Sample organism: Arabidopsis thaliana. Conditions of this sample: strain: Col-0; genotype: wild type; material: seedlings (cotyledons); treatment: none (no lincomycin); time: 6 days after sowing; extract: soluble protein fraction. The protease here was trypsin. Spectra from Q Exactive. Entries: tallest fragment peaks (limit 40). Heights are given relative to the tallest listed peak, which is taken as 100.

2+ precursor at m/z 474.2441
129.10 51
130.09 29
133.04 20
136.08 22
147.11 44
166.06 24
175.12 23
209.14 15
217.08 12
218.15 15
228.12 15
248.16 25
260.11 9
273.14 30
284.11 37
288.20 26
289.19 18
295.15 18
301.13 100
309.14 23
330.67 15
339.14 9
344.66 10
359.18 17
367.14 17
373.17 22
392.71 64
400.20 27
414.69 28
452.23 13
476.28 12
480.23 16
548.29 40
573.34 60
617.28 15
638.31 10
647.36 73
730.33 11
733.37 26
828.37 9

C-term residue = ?
K, that is, lysine.

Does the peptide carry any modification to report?
None to report.

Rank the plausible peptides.
YHVMQAAK
Confidence in the match: confident
Runners-up: none

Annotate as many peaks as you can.
301.13 b2, 647.36 y6, 392.71 y7^2, 129.10 y1-H2O, 147.11 y1, 548.29 y5, 273.14 a2, 130.09 y1-NH3, 400.20 b3, 136.08 immonium Y, 289.19 y3, 218.15 y2, 730.33 b6, 260.11 int. MQ

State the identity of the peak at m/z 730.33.
Ion b6 is the peak at m/z 730.33: the first 6 residues (YHVMQA), charge 1+.

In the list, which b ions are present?
b2, b3 and b6.

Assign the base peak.
You are looking at b2 at m/z 301.13, which corresponds to the first 2 residues (YH), charge 1+.

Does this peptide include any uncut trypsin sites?
None.